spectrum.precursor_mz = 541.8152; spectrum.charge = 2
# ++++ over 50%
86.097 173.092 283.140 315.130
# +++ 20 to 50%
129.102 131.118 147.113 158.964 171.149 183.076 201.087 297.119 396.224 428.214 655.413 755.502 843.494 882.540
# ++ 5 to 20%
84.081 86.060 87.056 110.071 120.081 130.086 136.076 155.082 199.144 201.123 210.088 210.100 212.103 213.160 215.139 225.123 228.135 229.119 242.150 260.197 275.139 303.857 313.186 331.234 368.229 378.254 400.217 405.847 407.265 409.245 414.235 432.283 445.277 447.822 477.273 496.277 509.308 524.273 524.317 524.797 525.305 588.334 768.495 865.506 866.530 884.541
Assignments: 84.081: K-NH3 immonium | 86.060: a1 | 86.097: L/I immonium | 87.056: N immonium | 129.102: y1-H2O | 130.086: y1-NH3 | 147.113: y1 | 173.092: a2 | 183.076: b2-H2O | 201.087: b2 | 212.103: int. PN | 228.135: int. NL | 260.197: y2 | 283.140: int. PNA | 297.119: b3-H2O | 315.130: b3 | 331.234: y3 | 396.224: int. IPNA | 400.217: a4 | 428.214: b4 | 445.277: y4 | 524.273: b5-NH3 | 525.305: y5-NH3 | 655.413: y6 | 768.495: y7 | 865.506: y8-NH3 | 882.540: y8
Rank 1: (+26.02)-SSNLIPNALK, 0.85
Modifications: an acetaldehyde adduct on the N-terminus
Error: +2.5 ppm
Matched intensity: 62%
Bond coverage: 7 of 9
From protein: Peptide/opine/nickel ABC uptake transporter, substrate-binding protein (NCAV_0776, A0A2K5AQR5)
Neutral mass: 1081.616 Da
Order taken from the database: S1-S2, I5-P6

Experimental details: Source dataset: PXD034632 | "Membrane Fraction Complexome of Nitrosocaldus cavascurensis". Sample source (organism): Candidatus Nitrosocaldus cavascurensis. Recorded for this sample: material: cell membrane fraction; medium: freshwater medium with 1 mM ammonium chloride and 1 mM pyruvate; setting: bioreactor batch culture at 68 °C, pH 7.0; extract: n-dodecyl-beta-D-maltoside solubilized membrane proteins, blue-native PAGE gel bands. The peptides result from digestion with trypsin. The mass spectrometer used for acquisition was Q Exactive HF. Fragment peaks have been charge-reduced to 1+ wherever their charge could be determined.